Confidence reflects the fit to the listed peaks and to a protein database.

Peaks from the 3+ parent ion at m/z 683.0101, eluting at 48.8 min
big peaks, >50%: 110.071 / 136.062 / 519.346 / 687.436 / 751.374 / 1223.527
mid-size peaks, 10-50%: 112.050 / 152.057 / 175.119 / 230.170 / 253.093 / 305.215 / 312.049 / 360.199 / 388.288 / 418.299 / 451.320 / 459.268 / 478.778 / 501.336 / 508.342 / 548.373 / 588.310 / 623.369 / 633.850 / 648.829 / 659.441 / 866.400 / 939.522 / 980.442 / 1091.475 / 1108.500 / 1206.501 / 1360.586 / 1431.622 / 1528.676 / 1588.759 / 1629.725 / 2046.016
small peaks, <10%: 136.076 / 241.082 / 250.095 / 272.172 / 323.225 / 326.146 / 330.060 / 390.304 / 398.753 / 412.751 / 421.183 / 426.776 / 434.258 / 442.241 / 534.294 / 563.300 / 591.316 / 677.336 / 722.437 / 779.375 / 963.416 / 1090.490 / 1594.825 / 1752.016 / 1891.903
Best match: [+304.2071]-ITPAHDQNDYEVGQR
Estimated confidence: 99%
Close rivals: none
Modifications: a TMTpro tag on the N-terminus
Explained intensity: 70%
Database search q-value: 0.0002
From protein: Valine--tRNA ligase (Vars1, Q9Z1Q9)
Position in protein: 591-605
Species: Mus musculus
Measured neutral mass: 2046.008 Da
Order taken from the database: G13-Q14
Peak labels: 110.071 = H immonium, 136.076 = Y immonium, 175.119 = y1, 253.093 = internal-HD, 305.215 = cleaved tag, 360.199 = y3, 390.304 = a1, 412.751 = b5(2+), 418.299 = b1, 421.183 = internal-PAHD, 442.241 = y4-NH3, 459.268 = y4, 501.336 = b2-H2O, 519.346 = b2, 534.294 = b7(2+), 588.310 = y5, 591.316 = b8(2+), 648.829 = b9(2+), 659.441 = a4, 677.336 = prec-NH3(3+), 687.436 = b4, 751.374 = y6, 866.400 = y7, 939.522 = b6, 963.416 = y8-NH3, 980.442 = y8, 1090.490 = y9-H2O, 1091.475 = y9-NH3, 1108.500 = y9, 1206.501 = y10-NH3, 1223.527 = y10, 1360.586 = y11, 1431.622 = y12, 1528.676 = y13, 1588.759 = b11, 1629.725 = y14

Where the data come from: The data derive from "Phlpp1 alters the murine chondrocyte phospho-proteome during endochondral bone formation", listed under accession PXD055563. The sample comes from Mus musculus. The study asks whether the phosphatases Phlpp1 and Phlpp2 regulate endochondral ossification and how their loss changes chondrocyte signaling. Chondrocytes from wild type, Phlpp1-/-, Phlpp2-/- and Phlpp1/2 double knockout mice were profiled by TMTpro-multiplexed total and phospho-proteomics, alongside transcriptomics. The sample: material: chondrocytes; extract: phosphopeptide enriched (Fe-NTA); fraction: 06. Proteolysis: trypsin. The instrument used was Orbitrap Fusion Lumos.